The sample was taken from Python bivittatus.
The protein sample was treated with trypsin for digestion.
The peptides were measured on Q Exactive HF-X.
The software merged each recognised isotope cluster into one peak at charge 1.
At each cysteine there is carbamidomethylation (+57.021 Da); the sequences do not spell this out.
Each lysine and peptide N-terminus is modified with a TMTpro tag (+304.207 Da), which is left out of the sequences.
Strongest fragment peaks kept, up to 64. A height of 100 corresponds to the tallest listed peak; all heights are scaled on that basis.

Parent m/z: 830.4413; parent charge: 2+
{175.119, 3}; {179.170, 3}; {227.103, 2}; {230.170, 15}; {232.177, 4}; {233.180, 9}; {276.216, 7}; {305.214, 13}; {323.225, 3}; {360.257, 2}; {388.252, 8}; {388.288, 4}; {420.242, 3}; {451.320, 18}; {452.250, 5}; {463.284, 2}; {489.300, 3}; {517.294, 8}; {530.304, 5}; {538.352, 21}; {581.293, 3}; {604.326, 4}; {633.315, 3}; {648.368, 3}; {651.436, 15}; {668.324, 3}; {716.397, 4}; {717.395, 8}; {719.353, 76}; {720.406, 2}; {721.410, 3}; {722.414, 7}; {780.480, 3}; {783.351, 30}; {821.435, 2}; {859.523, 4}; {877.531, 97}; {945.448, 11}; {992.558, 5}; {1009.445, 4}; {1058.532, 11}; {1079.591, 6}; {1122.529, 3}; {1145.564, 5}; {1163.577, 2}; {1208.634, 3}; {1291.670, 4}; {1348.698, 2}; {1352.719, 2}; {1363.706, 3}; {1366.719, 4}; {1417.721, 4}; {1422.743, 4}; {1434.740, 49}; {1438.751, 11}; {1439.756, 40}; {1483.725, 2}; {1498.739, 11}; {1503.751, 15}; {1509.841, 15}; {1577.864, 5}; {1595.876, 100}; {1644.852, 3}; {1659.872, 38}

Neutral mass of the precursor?
Take the m/z, subtract 1.00728, multiply what remains by 2, and you get 1658.868 Da.

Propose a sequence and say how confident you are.
#1 M(+15.99)ESDPELSK - 0.99

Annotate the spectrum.
ion	m/z
y5+	877.531
b4-CH4SO+	719.353
precursor+	1659.872
b4+	783.351
y2+	538.352
y1+	451.320
y3+	651.436
whole tag	305.214
b7-CH4SO+	1058.532
b6-CH4SO+	945.448
b2-CH4SO+	517.294
y7+	1079.591
y6+	992.558
b1+	452.250
b8-CH4SO+	1145.564
b6+	1009.445
y5-H2O+	859.523
b3-CH4SO+	604.326
b7+	1122.529
y8+	1208.634
b2+	581.293
y4+	780.480
b3+	668.324
precursor-H2O++	821.435

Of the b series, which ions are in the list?
b1, b2, b3, b4, b6 and b7.